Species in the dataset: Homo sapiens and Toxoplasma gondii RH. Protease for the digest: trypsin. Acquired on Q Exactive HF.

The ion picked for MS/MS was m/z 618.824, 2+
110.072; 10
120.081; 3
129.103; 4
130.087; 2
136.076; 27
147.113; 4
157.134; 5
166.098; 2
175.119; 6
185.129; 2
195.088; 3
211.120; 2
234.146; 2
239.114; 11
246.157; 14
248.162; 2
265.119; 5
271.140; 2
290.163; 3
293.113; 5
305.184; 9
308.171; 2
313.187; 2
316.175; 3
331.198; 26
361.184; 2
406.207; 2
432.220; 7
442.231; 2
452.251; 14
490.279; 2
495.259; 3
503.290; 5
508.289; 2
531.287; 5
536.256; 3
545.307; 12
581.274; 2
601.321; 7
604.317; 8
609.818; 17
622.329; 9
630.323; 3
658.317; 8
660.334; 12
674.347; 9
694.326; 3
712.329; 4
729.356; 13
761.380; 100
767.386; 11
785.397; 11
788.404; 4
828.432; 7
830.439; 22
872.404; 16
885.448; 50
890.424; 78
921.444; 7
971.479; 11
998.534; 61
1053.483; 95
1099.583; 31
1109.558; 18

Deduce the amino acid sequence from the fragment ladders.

The precursor appears at m/z 618.824 with charge 2+; its neutral mass is 1235.633 Da.

y series, read from the C-terminus, beginning at water plus a proton (19.018):
y1 147.113: +128.095 = K
y2 248.162: +101.049 = T
y3 305.184: +57.022 = G
y4 452.251: +147.067 = F
y6 729.356: +277.105 = a gap that fits N + Y (order open)
y7 828.432: +99.076 = V
y8 885.448: +57.016 = G
y9 998.534: +113.086 = L/I
y10 1099.583: +101.049 = T
From the last y ion up to MH+: 137.06 = H

b fragments, read from the N-terminus, starting with one proton (1.007):
b2 239.114: +238.107 = a gap that fits H + T (order open)
b? 508.289: +269.175 = a gap that fits L/I + R (order open)
b? 622.329: +114.040 = N
b? 785.397: +163.068 = Y

The match is HTIGVNYFGTK (calculated mass 1235.630 Da). Caveat: nothing in these steps tells L from I.

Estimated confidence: near certain
Assigned peaks: {"147.113": "y1", "248.162": "y2", "305.184": "y3", "452.251": "y4", "729.356": "y6", "828.432": "y7", "885.448": "y8", "998.534": "y9", "1099.583": "y10", "239.114": "b2", "508.289": "b5", "622.329": "b6", "785.397": "b7", "129.103": "y1-18", "130.087": "y1-17", "712.329": "y6-17", "406.207": "y7-17^2+", "490.279": "b5-18", "604.317": "b6-18", "767.386": "b7-18", "971.479": "b9-18", "211.120": "a2", "609.818": "precursor-18^2+", "271.140": "int(GVN)", "110.072": "immonium H", "120.081": "immonium F", "136.076": "immonium Y"}